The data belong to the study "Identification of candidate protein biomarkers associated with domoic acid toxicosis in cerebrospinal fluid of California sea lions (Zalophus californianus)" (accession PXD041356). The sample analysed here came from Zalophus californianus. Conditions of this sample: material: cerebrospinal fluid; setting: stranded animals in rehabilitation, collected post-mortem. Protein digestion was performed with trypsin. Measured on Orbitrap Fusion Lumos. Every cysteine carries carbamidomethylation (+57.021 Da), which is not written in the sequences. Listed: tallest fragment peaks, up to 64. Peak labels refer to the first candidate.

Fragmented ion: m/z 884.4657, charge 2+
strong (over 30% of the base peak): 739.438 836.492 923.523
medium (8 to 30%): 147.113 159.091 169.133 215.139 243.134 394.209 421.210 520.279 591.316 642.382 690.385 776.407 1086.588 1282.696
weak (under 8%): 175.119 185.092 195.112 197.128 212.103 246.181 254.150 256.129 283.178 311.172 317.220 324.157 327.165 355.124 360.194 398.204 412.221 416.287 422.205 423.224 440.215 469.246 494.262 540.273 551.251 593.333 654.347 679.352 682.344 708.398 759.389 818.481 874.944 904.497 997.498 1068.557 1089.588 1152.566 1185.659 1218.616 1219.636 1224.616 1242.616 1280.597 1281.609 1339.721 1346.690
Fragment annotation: y1+ (147.11), y2+ (246.18), y3+ (317.22), y4+ (416.29), y6+ (642.38), y7+ (739.44), y8+ (836.49), y9+ (923.52), y10+ (1086.59), y11+ (1185.66), y11++ (593.33), y12+ (1282.70), y13+ (1339.72), b2+ (243.13), b7+ (682.34), y8-H2O+ (818.48), a2+ (215.14), a7+ (654.35), PV-CO internal (169.13), SP internal (185.09), PP internal (195.11), PV internal (197.13), GGP internal (212.10), GPV internal (254.15), GGPV internal (311.17), PPE internal (324.16), PVY internal (360.19), PPPE internal (421.21), PPEV internal (423.22), PPEVA internal (494.26), PPPEV internal (520.28), PPPEVA internal (591.32)
Best hit: LEEGGPVYSPPPEVAVK
How sure: 99%
Modified residues: none | Calculated mass: 1766.9091 Da | Mass error: +4.4 ppm | Intensity explained: 67% | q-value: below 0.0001 | Taxon: Zalophus californianus